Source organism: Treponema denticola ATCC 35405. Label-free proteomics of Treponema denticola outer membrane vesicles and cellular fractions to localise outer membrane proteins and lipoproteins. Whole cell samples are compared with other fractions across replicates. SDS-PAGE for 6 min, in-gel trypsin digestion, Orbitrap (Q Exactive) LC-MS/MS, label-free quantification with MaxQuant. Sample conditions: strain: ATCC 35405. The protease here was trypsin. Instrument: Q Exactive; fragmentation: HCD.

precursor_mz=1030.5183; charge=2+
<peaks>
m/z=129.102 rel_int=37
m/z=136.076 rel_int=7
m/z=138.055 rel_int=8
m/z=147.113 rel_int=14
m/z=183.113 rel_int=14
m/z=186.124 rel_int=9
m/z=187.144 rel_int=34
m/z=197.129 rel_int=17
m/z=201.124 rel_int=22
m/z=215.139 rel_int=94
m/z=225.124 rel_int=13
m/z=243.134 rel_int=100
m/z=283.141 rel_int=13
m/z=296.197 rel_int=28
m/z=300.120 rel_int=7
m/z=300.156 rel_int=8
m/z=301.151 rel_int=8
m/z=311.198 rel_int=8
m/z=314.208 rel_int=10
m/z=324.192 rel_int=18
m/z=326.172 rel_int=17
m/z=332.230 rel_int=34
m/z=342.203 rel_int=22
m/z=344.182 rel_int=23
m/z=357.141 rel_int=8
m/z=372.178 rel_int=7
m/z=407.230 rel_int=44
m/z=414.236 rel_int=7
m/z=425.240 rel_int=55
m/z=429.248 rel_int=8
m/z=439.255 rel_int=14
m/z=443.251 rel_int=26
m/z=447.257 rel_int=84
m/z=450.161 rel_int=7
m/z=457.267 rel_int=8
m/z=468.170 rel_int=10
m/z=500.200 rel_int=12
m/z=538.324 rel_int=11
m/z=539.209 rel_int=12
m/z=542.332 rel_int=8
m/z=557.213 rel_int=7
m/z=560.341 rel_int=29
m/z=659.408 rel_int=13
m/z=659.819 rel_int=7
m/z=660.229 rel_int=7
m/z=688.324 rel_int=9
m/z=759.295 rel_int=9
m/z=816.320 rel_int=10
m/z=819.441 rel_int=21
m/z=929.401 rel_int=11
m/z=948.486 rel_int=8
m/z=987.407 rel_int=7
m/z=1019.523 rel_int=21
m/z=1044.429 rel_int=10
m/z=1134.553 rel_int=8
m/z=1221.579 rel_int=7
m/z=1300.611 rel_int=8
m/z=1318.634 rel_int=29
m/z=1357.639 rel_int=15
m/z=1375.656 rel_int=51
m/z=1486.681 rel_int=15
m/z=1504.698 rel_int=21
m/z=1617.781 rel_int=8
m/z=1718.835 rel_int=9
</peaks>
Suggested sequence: ELVTLEGPSDAEC[+57.0215]VIN[+0.9840]GKK - 0.99
PTMs: carbamidomethylation on C13 and deamidation on N16; Calculated monoisotopic mass: 2059.0143 Da; Error: +3.7 ppm; Matched intensity: 77%; Backbone bonds with an ion: 16 of 18; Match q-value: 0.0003
Marked peaks: {"b2": 243.13, "a2": 215.14, "y4": 447.26, "b4-18": 425.24, "y13": 1375.66, "y1-18": 129.10, "y3": 332.23, "y5": 560.34, "y12": 1318.63, "b4": 443.25, "int. TLE": 344.18, "int. VT": 201.12, "b3": 342.20, "y14": 1504.70, "y7": 819.44, "y9": 1019.52, "b3-18": 324.19, "int. TLE-18": 326.17, "y13-18": 1357.64, "y14-18": 1486.68, "int. VT-18": 183.11, "y1": 147.11, "y6": 659.41, "b2-18": 225.12, "int. PSDAE": 500.20, "b5-18": 538.32, "a3": 314.21, "y13^2": 688.32, "int. GK": 186.12, "y16": 1718.84, "y8": 948.49, "y15": 1617.78, "int. N[+0.9840]GK": 301.15, "y4-18": 429.25, "int. GPSD": 357.14, "y12-18": 1300.61, "int. LEG": 300.16, "y10": 1134.55, "int. PSDAEC[+57.0215]": 660.23, "y11": 1221.58, "y12^2": 659.82, "int. IN[+0.9840]GK": 414.24, "int. PSD": 300.12}